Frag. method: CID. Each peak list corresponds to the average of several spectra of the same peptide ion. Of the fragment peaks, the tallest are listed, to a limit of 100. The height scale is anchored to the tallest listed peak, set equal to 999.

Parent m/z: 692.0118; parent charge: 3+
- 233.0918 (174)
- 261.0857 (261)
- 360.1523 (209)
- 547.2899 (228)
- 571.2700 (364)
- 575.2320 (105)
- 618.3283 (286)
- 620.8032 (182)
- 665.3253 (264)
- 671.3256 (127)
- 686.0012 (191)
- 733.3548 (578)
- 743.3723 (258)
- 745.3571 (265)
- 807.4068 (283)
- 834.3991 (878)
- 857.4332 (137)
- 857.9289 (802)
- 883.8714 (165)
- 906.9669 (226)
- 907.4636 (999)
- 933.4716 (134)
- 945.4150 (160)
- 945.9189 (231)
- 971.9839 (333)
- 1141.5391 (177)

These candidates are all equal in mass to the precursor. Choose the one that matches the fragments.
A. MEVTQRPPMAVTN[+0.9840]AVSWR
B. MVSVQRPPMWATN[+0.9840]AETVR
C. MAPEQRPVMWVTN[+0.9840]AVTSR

MEVTQRPPMAVTN[+0.9840]AVSWR (A).

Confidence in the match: firm
Peak identities: y4 at 547.2899; y5 +A at 618.3283; y6 +N[+0.9840] at 733.3548; y7 +T at 834.3991; y8 +V at 933.4716; y12++ at 665.3253; y13++ +R at 743.3723; y14++ +Q at 807.4068; y15++ +T at 857.9289; y16++ +V at 907.4636; y17++ +E at 971.9839; b2 +ME at 261.0857; b3 +V at 360.1523; b6 +TQR at 745.3571; b10 at 1141.5391; b10++ at 571.2700; b11++ +V at 620.8032; b12++ +T at 671.3256; a2 at 233.0918; p-H2O+++ at 686.0012